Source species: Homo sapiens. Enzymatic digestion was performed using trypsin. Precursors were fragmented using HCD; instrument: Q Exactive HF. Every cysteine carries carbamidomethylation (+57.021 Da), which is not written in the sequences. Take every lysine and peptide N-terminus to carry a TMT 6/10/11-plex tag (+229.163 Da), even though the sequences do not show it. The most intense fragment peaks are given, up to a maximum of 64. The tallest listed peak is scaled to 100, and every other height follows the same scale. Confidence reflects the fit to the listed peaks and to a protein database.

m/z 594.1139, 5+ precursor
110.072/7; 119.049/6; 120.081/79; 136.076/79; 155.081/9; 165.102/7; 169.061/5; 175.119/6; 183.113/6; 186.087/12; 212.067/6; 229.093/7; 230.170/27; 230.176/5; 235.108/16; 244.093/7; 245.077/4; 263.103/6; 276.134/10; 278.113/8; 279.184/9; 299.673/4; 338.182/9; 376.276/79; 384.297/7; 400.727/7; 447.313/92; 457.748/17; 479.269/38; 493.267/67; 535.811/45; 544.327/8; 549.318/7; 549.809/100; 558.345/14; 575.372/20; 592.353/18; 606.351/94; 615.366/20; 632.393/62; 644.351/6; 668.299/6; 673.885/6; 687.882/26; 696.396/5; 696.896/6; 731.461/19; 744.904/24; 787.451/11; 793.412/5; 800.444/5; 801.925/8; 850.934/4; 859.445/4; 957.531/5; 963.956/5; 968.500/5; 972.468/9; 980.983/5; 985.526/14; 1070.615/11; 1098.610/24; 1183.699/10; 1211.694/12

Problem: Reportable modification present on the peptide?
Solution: None to report.

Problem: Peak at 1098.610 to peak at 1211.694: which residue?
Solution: The distance between the peaks is 113.084, which fits the residue mass of leucine or isoleucine (L/I), 113.084.

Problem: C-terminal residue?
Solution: Lysine [K].

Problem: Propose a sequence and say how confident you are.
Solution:
  TSRPENAIIYNNNEDFQVGQAK, 99%

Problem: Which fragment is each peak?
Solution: b8++ 549.81 | b9++ 606.35 | y2+ 447.31 | y1+ 376.28 | immonium Y 136.08 | immonium F 120.08 | b7++ 493.27 | y4+ 632.39 | tag ion 230.17 | b10++ 687.88 | b11++ 744.90 | b8+ 1098.61 | y4-NH3+ 615.37 | y3+ 575.37 | y5+ 731.46 | b6++ 457.75 | internal-DF-CO 235.11 | y3-NH3+ 558.35 | b7+ 985.53 | internal-NA 186.09 | b9+ 1211.69 | a8+ 1070.62 | internal-FQ 276.13 | a9+ 1183.70 | b15-NH3++ 972.47 | b12++ 801.93 | internal-YN 278.11 | b5++ 400.73 | internal-EN 244.09 | internal-NN 229.09 | internal-DF 263.10 | b12-NH3++ 793.41 | a7+ 957.53 | b7-NH3+ 968.50 | b15++ 980.98 | b5+ 800.44 | internal-ED 245.08

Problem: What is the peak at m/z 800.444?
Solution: It is b5+ at m/z 800.444: the first 5 residues (TSRPE), charge 1+.

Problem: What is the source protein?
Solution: Transketolase (TKT, P29401), residues 472 to 493.

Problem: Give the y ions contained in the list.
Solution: y1, y2, y3, y4 and y5.

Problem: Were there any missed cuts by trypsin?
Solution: None present.